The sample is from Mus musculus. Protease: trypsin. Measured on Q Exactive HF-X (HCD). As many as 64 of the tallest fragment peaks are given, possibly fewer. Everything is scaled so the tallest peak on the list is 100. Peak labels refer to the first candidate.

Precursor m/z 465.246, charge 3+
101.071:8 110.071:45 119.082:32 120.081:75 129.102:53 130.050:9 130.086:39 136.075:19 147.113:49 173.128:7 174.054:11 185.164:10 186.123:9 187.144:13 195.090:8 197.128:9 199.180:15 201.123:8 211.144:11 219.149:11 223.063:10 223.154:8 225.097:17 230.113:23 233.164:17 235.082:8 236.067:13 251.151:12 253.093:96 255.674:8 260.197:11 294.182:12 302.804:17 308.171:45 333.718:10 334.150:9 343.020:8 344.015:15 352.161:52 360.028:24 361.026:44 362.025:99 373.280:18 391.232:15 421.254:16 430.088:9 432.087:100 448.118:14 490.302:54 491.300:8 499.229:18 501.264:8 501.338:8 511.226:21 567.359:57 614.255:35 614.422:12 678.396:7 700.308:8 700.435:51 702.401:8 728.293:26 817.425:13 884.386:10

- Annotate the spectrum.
  Imm-H (110.07), Imm-F (120.08), y1-H2O+ (129.10), y1-NH3+ (130.09), y1+ (147.11), y3++ (187.14), internal HL-CO (223.15), a2+ (225.10), b2-H2O+ (235.08), internal HL (251.15), b2+ (253.09), y4++ (255.67), y2+ (260.20), internal GHL (308.17), y6++ (333.72), b3-H2O+ (334.15), b3+ (352.16), y3+ (373.28), internal GHLI (421.25), b4+ (499.23), b9++ (511.23), y5+ (567.36), b5+ (614.26), a6+ (700.31), b6+ (728.29), b8+ (884.39)

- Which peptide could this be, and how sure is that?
  1) DHVFDNVGHLIK, probability 99%

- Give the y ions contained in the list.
  y1, y2, y3, y4, y5 and y6.

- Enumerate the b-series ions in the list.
  b2, b3, b4, b5, b6, b8 and b9.